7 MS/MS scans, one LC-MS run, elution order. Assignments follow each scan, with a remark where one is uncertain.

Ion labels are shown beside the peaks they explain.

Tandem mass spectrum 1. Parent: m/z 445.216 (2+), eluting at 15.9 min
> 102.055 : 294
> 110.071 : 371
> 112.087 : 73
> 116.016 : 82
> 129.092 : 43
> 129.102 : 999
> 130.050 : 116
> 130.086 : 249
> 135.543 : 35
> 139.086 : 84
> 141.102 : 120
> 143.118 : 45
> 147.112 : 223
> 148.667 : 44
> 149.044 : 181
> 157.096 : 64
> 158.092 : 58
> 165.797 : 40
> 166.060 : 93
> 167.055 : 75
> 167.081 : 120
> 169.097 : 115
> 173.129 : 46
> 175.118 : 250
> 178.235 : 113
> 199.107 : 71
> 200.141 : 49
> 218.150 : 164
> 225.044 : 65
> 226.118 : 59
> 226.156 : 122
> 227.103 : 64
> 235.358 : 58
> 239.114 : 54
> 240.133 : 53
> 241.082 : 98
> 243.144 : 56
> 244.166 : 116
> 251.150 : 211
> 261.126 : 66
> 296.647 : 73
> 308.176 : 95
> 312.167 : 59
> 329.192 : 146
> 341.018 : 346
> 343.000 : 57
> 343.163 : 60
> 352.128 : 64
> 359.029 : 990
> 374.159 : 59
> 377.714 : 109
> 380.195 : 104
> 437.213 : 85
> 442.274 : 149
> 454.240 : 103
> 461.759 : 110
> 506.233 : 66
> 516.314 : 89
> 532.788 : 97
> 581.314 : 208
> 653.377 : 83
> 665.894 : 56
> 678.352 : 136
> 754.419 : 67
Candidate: no confident match
Several fragments fit a peptide of similar m/z: IHEGC[Carbamidomethyl]EEPATHNALAK/4 at m/z 444.96, with 147.112 = y1; 218.150 = y2; 251.150 = b2; 380.195 = b3; 437.213 = b4; 516.314 = y5; 653.377 = y6; 754.419 = y7

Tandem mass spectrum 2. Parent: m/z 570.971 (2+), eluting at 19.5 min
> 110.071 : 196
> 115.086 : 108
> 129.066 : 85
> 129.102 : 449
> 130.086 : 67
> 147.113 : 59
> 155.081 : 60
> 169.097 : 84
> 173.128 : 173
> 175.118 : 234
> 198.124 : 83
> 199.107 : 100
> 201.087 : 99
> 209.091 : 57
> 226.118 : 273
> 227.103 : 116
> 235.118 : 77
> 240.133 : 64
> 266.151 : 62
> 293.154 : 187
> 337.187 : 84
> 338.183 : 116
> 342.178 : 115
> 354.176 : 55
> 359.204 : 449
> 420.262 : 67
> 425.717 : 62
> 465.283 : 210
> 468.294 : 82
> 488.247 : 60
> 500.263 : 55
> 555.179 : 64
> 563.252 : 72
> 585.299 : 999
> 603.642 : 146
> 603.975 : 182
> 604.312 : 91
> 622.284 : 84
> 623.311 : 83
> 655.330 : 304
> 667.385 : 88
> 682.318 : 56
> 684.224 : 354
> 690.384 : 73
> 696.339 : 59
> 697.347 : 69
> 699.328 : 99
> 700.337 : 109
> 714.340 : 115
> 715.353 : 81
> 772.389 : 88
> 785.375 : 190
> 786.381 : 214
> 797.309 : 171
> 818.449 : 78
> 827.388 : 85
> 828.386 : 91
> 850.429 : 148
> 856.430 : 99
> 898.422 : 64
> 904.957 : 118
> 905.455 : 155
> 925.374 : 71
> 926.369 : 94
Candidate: no peptide assigned

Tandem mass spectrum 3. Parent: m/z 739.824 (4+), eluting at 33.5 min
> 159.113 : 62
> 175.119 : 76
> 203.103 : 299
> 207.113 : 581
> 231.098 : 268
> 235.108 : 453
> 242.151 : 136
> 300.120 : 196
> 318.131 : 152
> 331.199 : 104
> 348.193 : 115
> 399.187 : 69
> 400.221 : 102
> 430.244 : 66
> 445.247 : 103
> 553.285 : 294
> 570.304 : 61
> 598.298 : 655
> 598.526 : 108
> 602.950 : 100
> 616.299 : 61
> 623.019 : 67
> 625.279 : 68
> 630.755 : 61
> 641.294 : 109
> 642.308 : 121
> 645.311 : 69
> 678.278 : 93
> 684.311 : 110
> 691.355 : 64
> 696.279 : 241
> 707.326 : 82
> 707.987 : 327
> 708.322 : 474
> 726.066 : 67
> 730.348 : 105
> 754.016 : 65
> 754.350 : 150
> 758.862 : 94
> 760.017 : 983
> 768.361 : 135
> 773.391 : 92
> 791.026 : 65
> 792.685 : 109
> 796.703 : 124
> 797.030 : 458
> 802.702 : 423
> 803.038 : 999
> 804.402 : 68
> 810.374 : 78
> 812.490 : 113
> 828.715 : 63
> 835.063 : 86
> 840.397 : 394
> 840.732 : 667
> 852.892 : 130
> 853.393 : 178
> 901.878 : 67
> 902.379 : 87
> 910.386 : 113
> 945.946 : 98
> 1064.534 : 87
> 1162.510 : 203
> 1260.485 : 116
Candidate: unknown

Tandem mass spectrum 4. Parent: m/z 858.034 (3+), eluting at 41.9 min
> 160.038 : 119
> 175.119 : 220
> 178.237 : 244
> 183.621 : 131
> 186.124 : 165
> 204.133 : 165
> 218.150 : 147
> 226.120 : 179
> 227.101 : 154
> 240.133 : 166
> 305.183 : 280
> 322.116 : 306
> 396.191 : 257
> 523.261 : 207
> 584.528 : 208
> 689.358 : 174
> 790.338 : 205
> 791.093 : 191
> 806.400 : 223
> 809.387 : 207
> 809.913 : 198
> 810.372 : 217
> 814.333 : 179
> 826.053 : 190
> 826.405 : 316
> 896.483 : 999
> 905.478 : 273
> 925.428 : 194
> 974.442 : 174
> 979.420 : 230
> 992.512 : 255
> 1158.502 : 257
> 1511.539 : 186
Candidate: unassigned

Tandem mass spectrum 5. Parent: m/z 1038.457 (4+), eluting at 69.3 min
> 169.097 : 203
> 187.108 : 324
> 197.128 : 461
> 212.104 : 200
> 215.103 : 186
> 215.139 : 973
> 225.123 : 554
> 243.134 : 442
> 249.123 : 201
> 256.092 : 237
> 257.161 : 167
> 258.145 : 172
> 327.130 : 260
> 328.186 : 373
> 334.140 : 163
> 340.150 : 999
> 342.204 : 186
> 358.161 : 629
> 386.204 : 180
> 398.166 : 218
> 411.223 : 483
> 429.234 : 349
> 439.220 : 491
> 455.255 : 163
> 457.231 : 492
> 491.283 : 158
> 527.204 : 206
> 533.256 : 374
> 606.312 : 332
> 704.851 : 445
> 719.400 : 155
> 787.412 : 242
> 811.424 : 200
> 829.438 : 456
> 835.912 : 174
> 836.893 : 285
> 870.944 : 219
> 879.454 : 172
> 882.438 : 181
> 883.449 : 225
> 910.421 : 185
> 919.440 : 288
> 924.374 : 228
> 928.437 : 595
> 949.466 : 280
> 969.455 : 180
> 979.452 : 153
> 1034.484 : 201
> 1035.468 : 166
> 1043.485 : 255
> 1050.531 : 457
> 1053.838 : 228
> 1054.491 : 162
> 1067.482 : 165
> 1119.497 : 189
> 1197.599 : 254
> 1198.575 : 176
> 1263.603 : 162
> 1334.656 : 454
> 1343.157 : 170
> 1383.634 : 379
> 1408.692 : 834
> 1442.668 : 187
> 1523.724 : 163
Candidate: not identified

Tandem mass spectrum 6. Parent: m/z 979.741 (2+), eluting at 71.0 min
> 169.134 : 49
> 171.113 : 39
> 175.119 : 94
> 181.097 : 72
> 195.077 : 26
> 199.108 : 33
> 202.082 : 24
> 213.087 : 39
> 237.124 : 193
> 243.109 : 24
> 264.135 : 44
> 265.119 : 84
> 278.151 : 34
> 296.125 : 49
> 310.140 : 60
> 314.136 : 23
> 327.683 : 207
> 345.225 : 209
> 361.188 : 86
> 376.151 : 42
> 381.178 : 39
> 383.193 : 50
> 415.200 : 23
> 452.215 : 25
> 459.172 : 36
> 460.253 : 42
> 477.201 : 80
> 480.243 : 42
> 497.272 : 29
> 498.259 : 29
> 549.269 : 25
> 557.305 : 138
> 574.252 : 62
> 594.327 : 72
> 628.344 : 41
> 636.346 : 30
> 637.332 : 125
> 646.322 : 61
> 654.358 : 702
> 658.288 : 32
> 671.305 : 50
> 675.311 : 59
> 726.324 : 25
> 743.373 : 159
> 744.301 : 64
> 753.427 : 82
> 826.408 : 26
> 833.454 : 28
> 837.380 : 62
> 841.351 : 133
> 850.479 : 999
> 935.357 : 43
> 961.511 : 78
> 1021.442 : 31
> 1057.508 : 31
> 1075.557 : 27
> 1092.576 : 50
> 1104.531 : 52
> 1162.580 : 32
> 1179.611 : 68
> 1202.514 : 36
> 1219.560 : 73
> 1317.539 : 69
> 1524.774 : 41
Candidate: no peptide assigned

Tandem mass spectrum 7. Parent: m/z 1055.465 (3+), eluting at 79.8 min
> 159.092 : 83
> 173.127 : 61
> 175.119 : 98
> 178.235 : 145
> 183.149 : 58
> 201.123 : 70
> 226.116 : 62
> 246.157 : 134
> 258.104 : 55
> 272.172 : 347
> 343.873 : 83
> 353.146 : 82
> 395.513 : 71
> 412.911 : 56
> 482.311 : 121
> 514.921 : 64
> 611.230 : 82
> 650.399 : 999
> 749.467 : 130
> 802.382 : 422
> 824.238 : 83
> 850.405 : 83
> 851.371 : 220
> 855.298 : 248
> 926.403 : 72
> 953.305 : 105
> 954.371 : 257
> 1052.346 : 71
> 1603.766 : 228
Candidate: unassigned

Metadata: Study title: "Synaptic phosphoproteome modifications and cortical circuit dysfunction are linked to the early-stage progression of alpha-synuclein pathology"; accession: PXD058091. Biological source: Mus musculus. Sample details: strain: C57; material: sensorimotor cortex homogenate; treatment: alpha-synuclein preformed fibrils; time: 3 months post-injection; extract: phosphopeptide enrichment (PolyMAC). Peptides were produced with trypsin as the protease. Instrument used: Orbitrap Fusion Lumos. Fragmentation used: HCD.